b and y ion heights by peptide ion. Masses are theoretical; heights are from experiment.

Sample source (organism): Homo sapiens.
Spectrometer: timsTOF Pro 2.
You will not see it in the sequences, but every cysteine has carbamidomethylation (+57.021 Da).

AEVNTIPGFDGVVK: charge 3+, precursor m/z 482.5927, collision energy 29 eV
246.181 38 y2
300.155 44 b3
345.250 43 y3
402.271 32 y4
409.724 45 y8^2
414.198 32 b4
515.246 33 b5
517.298 29 y5
628.330 27 b6
664.366 35 y6
721.388 100 y7
818.441 70 y8

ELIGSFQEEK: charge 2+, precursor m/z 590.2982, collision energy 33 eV
243.134 40 b2
356.218 57 b3
533.257 34 y4
680.325 21 y5
767.357 27 y6
824.378 100 y7
937.463 19 y8

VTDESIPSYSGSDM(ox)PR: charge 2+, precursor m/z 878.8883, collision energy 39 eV
316.150 52 b3
419.207 31 y3
445.193 59 b4
532.225 51 b5
645.309 100 b6
765.320 32 y7
928.383 52 y8
1112.468 49 y10
1225.552 26 y11
1312.584 25 y12

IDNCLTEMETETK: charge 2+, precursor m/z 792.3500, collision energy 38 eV
343.161 42 b3
377.203 42 y3
478.251 68 y4
503.192 45 b4
607.293 67 y5
616.276 93 b5
717.324 43 b6
738.334 35 y6
846.366 35 b7
867.376 23 y7
968.424 100 y8
1081.508 36 y9
1241.539 40 y10
1355.582 30 y11

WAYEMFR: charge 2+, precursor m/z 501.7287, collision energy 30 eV
258.124 16 b2
322.187 20 y2
453.228 16 y3
582.270 26 y4
745.334 100 y5
816.371 100 y6

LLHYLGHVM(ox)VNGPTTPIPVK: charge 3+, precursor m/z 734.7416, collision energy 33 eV
227.175 93 b2
343.234 82 y3
364.234 100 b3
417.735 85 b7^2
426.763 51 y8^2
456.318 21 y4
467.269 85 b8^2
527.298 34 b4
540.787 79 b9^2
553.371 65 y5
561.830 19 y11^2
590.321 63 b10^2
635.347 55 y12^2
640.382 89 b5
647.342 61 b11^2
654.419 44 y6
675.853 48 b12^2
684.881 20 y13^2
697.403 41 b6
724.379 46 b13^2
753.411 44 y14^2
755.466 37 y7
774.903 67 b14^2
781.922 68 y15^2
825.427 33 b15^2
834.462 45 b7
838.464 55 y16^2
852.519 61 y8
873.953 5 b16^2
909.540 63 y9
919.995 81 y17^2
930.495 76 b17^2
933.531 37 b8
988.525 40 y18^2
1023.583 77 y10
1028.556 40 b19^2
1080.566 66 b9
1122.652 18 y11
1269.687 21 y12

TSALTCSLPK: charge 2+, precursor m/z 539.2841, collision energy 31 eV
244.166 94 y2
260.124 75 b3
604.312 78 y5
705.360 83 y6
818.444 11 y7
834.403 40 b8
889.481 100 y8
976.513 87 y9

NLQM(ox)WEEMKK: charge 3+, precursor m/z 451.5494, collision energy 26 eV
275.208 75 y2
406.248 100 y3
503.228 67 b4
535.291 82 y4
563.257 85 y8^2
619.799 90 y9^2
664.333 64 y5
850.413 84 y6

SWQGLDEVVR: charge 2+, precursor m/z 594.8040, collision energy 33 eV
274.119 64 b2
373.256 43 y3
402.177 90 b3
502.298 99 y4
617.325 75 y5
730.409 68 y6
787.431 81 y7
915.489 100 y8

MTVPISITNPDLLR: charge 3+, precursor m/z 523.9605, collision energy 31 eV
288.203 45 y2
307.187 99 y5^2
401.287 46 y3
429.217 64 b4
516.314 48 y4
571.332 73 y10^2
613.367 83 y5
629.333 57 b6
727.410 100 y6
828.457 22 y7
1028.573 26 y9

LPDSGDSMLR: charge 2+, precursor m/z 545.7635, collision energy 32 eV
288.203 62 y2
419.243 74 y3
506.276 49 y4
585.251 84 b6
621.302 100 y5
678.324 61 y6
765.356 49 y7
880.383 62 y8
977.436 32 y9

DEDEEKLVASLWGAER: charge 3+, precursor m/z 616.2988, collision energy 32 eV
360.104 20 b3
375.199 34 y3
432.220 29 y4
489.146 32 b4
615.298 34 b11^2
615.354 29 y11^2
618.189 28 b5
618.299 100 y5
731.383 16 y6
801.910 30 y14^2
818.416 46 y7
859.368 23 b7
889.453 31 y8
958.436 16 b8
1029.474 26 b9
1116.505 24 b10